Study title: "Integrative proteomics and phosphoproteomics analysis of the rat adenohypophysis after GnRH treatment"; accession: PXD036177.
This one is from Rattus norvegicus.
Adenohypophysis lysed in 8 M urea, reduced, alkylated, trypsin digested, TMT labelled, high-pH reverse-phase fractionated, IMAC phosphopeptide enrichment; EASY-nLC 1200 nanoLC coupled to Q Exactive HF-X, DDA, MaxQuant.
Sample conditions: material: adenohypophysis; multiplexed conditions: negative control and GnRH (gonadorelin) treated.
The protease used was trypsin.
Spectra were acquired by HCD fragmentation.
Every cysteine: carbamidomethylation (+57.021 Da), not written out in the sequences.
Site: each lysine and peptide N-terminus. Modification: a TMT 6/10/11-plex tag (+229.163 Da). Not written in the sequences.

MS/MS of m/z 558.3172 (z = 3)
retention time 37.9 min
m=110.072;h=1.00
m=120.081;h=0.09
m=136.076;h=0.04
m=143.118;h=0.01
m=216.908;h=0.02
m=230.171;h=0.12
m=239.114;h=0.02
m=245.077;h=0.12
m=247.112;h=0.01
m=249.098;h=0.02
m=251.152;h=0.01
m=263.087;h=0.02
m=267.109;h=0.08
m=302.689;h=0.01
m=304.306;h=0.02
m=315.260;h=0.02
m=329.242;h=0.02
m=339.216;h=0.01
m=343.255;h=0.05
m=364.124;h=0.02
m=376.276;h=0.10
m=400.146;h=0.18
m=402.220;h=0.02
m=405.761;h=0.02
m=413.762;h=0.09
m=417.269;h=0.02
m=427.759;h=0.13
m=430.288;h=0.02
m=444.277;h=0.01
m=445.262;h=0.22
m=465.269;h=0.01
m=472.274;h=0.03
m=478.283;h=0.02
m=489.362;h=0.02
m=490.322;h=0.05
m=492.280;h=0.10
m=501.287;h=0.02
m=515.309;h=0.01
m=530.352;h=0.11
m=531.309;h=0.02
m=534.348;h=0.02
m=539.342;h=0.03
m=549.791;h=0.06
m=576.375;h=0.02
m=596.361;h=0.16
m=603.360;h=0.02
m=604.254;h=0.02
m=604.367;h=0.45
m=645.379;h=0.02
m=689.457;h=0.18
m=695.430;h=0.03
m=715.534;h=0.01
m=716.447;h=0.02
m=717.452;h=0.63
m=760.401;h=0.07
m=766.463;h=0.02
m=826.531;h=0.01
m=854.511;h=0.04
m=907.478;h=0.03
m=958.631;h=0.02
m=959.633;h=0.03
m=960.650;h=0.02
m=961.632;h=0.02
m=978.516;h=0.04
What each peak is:
m/z 376.276: y1 +K
m/z 539.342: y2 +Y
m/z 596.361: y3 +G
m/z 695.430: y4 +V
m/z 766.463: y5 +A
m/z 329.242: b1 +V
m/z 430.288: b2 +T
m/z 645.379: b4 +QS
m/z 760.401: b5 +N[+0.9840]
m/z 907.478: b6 +F
m/z 978.516: b7 +A
m/z 549.791: y8-NH3++
m/z 530.352: a3
m/z 120.081: immonium F
m/z 136.076: immonium Y
m/z 230.171: tag ion
Candidates, best first:
1. VTQSN[+0.9840]FAVGYK, probability 98%
Mods: deamidation on N5; Calculated monoisotopic mass: 1671.9238 Da; Precursor error: +3.6 ppm; Intensity explained: 19%; Backbone bonds with an ion: 9 of 10; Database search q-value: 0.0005; Protein match: Non-selective voltage-gated ion channel VDAC1 (Vdac1, Q9Z2L0); Location: 164-174; Protein's organism: Rattus norvegicus; Precursor neutral mass: 1671.930 Da; Order not fixed by the main ion series: Q3-S4